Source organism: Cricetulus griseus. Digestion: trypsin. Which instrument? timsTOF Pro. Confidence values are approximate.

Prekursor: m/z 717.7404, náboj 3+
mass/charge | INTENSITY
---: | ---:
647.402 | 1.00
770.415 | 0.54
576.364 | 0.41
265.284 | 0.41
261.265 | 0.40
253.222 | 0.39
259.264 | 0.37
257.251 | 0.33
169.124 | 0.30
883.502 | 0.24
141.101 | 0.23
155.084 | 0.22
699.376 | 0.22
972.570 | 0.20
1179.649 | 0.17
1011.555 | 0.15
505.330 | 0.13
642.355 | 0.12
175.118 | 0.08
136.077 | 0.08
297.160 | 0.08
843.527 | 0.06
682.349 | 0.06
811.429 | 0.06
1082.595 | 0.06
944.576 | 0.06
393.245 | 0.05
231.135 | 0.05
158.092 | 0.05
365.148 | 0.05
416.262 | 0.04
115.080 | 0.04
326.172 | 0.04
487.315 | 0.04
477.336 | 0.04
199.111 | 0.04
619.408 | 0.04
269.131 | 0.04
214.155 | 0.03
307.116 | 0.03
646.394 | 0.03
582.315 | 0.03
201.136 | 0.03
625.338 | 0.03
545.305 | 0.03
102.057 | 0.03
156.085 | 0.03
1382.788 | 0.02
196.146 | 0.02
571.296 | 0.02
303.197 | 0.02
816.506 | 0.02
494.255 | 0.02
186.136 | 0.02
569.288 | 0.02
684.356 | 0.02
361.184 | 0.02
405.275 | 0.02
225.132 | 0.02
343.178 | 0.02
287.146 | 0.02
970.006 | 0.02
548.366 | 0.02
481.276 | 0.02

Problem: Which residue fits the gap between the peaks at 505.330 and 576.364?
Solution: With a residue mass of 71.037, alanine (A) matches the gap of 71.034.

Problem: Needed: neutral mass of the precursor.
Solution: Taking the proton mass 1.00728 off the m/z and then multiplying by 3 gives 2150.199 Da.

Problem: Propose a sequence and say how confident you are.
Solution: (+304.21)-TVAAPVEPAQLAGPELQR
Probability: 0.99

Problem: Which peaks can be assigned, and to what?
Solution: y1-17 158.092 | y1 175.118 | internal PVE 326.172 | y3 416.262 | a2 477.336 | internal PAQLA 481.276 | b2-18 487.315 | b2 505.330 | y4 545.305 | a3 548.366 | b3 576.364 | a4 619.408 | y5-17 625.338 | y5 642.355 | b4 647.402 | y6-17 682.349 | y6 699.376 | y7 770.415 | b6 843.527 | y8 883.502 | a7 944.576 | b7 972.570 | y9 1011.555 | y10 1082.595 | y11 1179.649

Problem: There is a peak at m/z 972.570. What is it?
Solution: The peak at m/z 972.570 is the ion b7, which here means the first 7 residues (TVAAPVE), charge 1+.

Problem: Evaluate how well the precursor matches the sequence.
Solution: Calculation gives m/z 717.7413, hence an error of -1.2 ppm.